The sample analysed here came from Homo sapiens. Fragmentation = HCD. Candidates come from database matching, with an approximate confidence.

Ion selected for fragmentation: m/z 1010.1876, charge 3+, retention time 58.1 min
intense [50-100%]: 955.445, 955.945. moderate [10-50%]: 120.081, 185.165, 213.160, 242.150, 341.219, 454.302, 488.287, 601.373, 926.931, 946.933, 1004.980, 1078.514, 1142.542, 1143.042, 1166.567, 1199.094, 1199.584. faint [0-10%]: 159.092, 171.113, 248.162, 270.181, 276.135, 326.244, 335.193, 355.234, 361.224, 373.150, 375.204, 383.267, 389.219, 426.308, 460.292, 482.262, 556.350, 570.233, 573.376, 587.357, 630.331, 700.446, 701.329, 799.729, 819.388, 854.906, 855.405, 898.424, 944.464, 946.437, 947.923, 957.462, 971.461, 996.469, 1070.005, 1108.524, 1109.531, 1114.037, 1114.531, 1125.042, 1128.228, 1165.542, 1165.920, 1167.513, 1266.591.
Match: KYKLVLGAFVGGSAGNSLTGHNNNFFSTK, probability 0.90
PTMs: none; Chemical formula: C137H210N38O40; Theoretical neutral mass: 3027.5567 Da; Cleavages seen: 17 of 28; Taxon: Homo sapiens; Order taken from the database: K1-V5, G15-L18, N22-F25, T28-K29
Assignments: 955.945 (y19^2 isotope), 955.445 (y19^2), 1004.980 (y20^2), 213.160 (int. LV), 1143.042 (y23^2 isotope), 1078.514 (y21^2), 185.165 (int. LV-CO), 1142.542 (y23^2), 926.931 (y18^2), 120.081 (immonium F), 1199.094 (y24^2), 242.150 (int. LGA), 946.933 (y19-NH3^2), 341.219 (int. VLGA), 1114.531 (y22^2 isotope), 819.388 (y15^2), 1266.591 (y11), 335.193 (y3), 389.219 (int. LGAF), 996.469 (y20-NH3^2), 482.262 (y4), 855.405 (y16^2 isotope), 276.135 (int. GAF), 1165.542 (y10), 971.461 (y8), 375.204 (int. GAFV), 898.424 (y17^2), 1114.037 (y22^2), 1070.005 (y21-NH3^2), 946.437 (y19-H2O^2), 383.267 (int. LVLG), 171.113 (int. LG), 854.906 (y16^2), 326.244 (int. LVL), 1109.531 (y9 isotope), 1108.524 (y9), 270.181 (int. VLG), 248.162 (y2)